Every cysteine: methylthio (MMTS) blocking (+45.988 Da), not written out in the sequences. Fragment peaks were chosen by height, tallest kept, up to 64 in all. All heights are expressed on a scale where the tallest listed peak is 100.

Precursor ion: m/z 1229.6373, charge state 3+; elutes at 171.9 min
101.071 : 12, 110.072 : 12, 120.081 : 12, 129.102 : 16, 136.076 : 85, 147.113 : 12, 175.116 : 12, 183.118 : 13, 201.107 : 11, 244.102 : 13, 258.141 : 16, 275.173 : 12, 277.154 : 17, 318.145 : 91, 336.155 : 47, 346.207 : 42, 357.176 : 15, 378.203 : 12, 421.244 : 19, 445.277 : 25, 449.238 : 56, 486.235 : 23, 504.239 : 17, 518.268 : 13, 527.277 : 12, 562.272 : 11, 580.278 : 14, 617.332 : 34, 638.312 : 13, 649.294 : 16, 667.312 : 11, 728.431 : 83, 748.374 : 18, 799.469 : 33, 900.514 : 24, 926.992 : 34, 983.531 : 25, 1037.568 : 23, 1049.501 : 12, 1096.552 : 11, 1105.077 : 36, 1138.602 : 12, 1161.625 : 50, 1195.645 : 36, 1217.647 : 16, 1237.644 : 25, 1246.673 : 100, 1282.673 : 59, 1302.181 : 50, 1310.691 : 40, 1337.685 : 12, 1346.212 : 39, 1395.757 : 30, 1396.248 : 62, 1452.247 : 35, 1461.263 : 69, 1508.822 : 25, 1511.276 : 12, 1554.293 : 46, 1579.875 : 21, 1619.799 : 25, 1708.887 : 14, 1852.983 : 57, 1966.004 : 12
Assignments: 101.07 -> imm. Q, 110.07 -> imm. H, 129.10 -> y1-H2O, 136.08 -> imm. Y, 147.11 -> y1, 258.14 -> y2-NH3, 275.17 -> y2, 277.15 -> internal-YL, 318.15 -> b3-H2O, 336.16 -> b3, 346.21 -> y3, 357.18 -> internal-LNE, 378.20 -> internal-TYL, 421.24 -> a4, 445.28 -> y4, 449.24 -> b4, 562.27 -> b5-H2O, 580.28 -> b5, 649.29 -> b6-H2O, 667.31 -> b6, 728.43 -> y7, 748.37 -> b7-H2O, 799.47 -> y8, 900.51 -> y9, 926.99 -> y19^2+, 983.53 -> y20^2+, 1037.57 -> y10, 1049.50 -> b10-H2O, 1096.55 -> y22-NH3^2+, 1105.08 -> y22^2+, 1138.60 -> y11, 1161.63 -> y23^2+, 1195.65 -> y12, 1237.64 -> y25-H2O^2+, 1246.67 -> y25^2+, 1282.67 -> y13, 1302.18 -> y26-NH3^2+, 1310.69 -> y26^2+, 1337.69 -> y27-NH3^2+, 1346.21 -> y27^2+, 1395.76 -> y14, 1452.25 -> y29-H2O^2+, 1461.26 -> y29^2+, 1508.82 -> y15, 1554.29 -> y31^2+, 1579.88 -> y16, 1852.98 -> y19
Top hit: ATYLMSVETAQGLLNEIGSEALLSGTHTAPSVVAQK [firm]
PTMs: none; Calculated mass: 3685.8873 Da; Share of listed intensity explained: 83%; Bond coverage: 26 of 35; Precursor neutral mass: 3685.890 Da; Residues the ladder does not order: A1-Y3, E8-T9, G12-L13, N15-E16, G18-E20, P30-V32

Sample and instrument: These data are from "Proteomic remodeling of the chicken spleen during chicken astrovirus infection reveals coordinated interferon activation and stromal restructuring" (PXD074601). The biological material was derived from Gallus gallus. Recorded for this sample: strain: specific-pathogen-free White Leghorn; material: spleen; time: 4 days post-infection. The peptides come from proteins digested with trypsin. Spectra were acquired on Q Exactive.